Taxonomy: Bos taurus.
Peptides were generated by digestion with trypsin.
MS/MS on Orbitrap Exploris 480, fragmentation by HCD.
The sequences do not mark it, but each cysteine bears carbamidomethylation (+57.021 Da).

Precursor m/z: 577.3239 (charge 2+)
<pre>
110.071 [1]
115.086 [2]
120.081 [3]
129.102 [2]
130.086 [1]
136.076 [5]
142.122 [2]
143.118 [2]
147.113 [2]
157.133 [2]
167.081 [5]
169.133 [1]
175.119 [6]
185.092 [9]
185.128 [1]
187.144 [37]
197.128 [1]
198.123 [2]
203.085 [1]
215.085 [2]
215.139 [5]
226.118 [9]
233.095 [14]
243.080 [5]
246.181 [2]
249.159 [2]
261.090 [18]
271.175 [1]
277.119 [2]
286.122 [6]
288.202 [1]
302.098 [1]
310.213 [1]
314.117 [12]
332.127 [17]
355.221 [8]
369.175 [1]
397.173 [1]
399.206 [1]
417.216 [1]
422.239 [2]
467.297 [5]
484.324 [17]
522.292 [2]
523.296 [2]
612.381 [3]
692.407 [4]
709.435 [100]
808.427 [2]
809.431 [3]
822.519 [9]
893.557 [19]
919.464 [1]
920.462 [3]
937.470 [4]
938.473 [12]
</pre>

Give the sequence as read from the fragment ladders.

Precursor m/z 577.3239 at 2+ works out to 1152.633 Da neutral mass.

y series, read from the C-terminus, beginning at water plus a proton (19.018):
y1 175.119: +156.101 = R
y2 288.202: +113.083 = L/I
y4 484.324: +196.122 = a gap (could be P + V, in either order)
y5 612.381: +128.057 = Q
y6 709.435: +97.054 = P
y7 822.519: +113.084 = L/I
y8 893.557: +71.038 = A
What is left from the last y ion to MH+: 260.08 = a gap (could be E + M, in either order)

We read the b series from the N-terminus, starting from a proton (1.007):
b2 261.090: +260.083 = a gap (could be E + M, in either order)
b3 332.127: +71.037 = A

These singly charged ions give only part of the sequence: [260.083 Da]ALPQ[196.122 Da]LR. Leu and Ile weigh the same, so both are written L.

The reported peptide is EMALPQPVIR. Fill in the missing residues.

EM weighs 260.083, for the gap of 260.083.
PV weighs 196.121, for the gap of 196.122.
Total: 1152.633 Da calculated, 1152.633 Da from the precursor.

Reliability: almost certain, 99%
Assignments:
157.133 → AL-CO internal
169.133 → PV-CO internal
175.119 → y1
185.128 → AL internal
197.128 → PV internal
198.123 → PQ-CO internal
203.085 → MA internal
226.118 → PQ internal
233.095 → a2
243.080 → b2-H2O
261.090 → b2
271.175 → y2-NH3
288.202 → y2
310.213 → PVI internal
314.117 → b3-H2O
332.127 → b3
355.221 → y6++
422.239 → PQPV internal
467.297 → y4-NH3
484.324 → y4
612.381 → y5
692.407 → y6-NH3
709.435 → y6
822.519 → y7
893.557 → y8